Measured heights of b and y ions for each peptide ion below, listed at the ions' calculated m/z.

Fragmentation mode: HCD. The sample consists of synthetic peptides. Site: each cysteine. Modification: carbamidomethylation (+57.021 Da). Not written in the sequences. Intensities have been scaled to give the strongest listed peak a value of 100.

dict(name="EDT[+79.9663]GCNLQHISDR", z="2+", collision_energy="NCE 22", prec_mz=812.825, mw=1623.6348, peakList=[
    (175.119, 25, "y1"),
    (290.146, 7, "y2"),
    (377.178, 54, "y3"),
    (426.091, 9, "b3"),
    (490.262, 24, "y4"),
    (600.283, 100, "y10^2"),
    (627.321, 45, "y5"),
    (643.143, 3, "b5"),
    (690.790, 45, "y11^2"),
    (748.303, 12, "y12^2"),
    (868.464, 15, "y7"),
    (870.270, 6, "b7"),
    (982.506, 17, "y8"),
    (998.328, 7, "b8"),
    (1135.387, 6, "b9"),
    (1142.537, 4, "y9"),
    (1199.559, 11, "y10"),
    (1248.471, 13, "b10"),
    (1450.530, 5, "b12")
])

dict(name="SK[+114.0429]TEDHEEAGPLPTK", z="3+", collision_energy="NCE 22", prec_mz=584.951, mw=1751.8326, peakList=[
    (147.113, 3, "y1"),
    (248.160, 1, "y2"),
    (330.177, 15, "b2"),
    (345.213, 14, "y3"),
    (406.680, 9, "b6^2"),
    (471.202, 12, "b7^2"),
    (535.723, 20, "b8^2"),
    (539.780, 5, "y10^2"),
    (555.350, 5, "y5"),
    (560.267, 8, "b4"),
    (571.241, 17, "b9^2"),
    (597.293, 14, "y11^2"),
    (599.752, 13, "b10^2"),
    (612.372, 13, "y6"),
    (648.279, 4, "b11^2"),
    (661.815, 10, "y12^2"),
    (675.294, 3, "b5"),
    (683.409, 13, "y7"),
    (704.821, 16, "b12^2"),
    (712.339, 100, "y13^2"),
    (803.871, 4, "b14^2"),
    (812.451, 8, "y8"),
    (833.408, 2, "y14^2"),
    (941.494, 5, "y9"),
    (1141.476, 2, "b9")
])

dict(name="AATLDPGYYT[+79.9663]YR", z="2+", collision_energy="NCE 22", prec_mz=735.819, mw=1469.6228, peakList=[
    (143.081, 2, "b2"),
    (175.119, 2, "y1"),
    (244.129, 16, "b3"),
    (338.182, 4, "y2"),
    (357.213, 8, "b4"),
    (472.240, 44, "b5"),
    (500.202, 13, "y7^2"),
    (519.196, 2, "y3"),
    (557.716, 6, "y8^2"),
    (569.293, 1, "b6"),
    (614.258, 3, "y9^2"),
    (626.314, 2, "b7"),
    (664.782, 13, "y10^2"),
    (682.260, 6, "y4"),
    (700.300, 2, "y11^2"),
    (789.378, 5, "b8"),
    (845.323, 3, "y5"),
    (902.344, 8, "y6"),
    (952.441, 1, "b9"),
    (999.397, 100, "y7"),
    (1114.424, 27, "y8"),
    (1227.508, 6, "y9"),
    (1328.556, 2, "y10")
])